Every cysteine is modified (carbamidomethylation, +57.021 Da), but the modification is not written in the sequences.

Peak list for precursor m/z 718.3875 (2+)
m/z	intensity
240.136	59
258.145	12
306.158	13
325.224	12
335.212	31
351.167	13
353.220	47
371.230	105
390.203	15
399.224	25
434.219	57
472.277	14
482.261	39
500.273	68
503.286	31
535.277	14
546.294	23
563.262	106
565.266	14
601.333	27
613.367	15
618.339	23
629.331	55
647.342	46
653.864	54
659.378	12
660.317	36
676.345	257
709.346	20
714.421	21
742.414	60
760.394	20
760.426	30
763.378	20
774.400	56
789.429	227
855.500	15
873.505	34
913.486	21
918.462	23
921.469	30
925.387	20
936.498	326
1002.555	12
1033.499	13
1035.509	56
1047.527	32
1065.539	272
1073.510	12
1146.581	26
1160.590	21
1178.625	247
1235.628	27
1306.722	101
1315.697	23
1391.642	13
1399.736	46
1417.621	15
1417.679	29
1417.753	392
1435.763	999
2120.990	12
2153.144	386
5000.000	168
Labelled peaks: {"306.16": "y(2)", "434.22": "y(3)", "563.26": "y(4)", "676.35": "y(5)", "789.43": "y(6)", "936.50": "y(7)", "1065.54": "y(8)", "1178.63": "y(9)", "1306.72": "y(10)", "653.86": "y(10)^2", "258.15": "b(2)", "371.23": "b(3)", "500.27": "b(4)", "647.34": "b(5)", "760.43": "b(6)", "873.51": "b(7)", "1002.56": "b(8)", "1047.53": "y(8)-18", "240.14": "b(2)-18", "353.22": "b(3)-18", "482.26": "b(4)-18", "629.33": "b(5)-18", "742.41": "b(6)-18", "855.50": "b(7)-18", "472.28": "a(4)", "1435.76": "precursor", "390.20": "internal LEF", "503.29": "internal LEFL"}
Proposed sequence: EKLEFLLEQMR
Assignment confidence: possible, 50%
Alternative assignments: EKIEFLLEQMR (possible, 50%)
Mass alone cannot separate the I and L versions.

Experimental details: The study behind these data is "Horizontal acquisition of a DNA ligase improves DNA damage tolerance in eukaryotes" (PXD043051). Source organism: Adineta vaga. Conditions of this sample: material: whole animal soluble protein extract. The proteins had been digested by trypsin. The mass spectrometer was timsTOF Pro.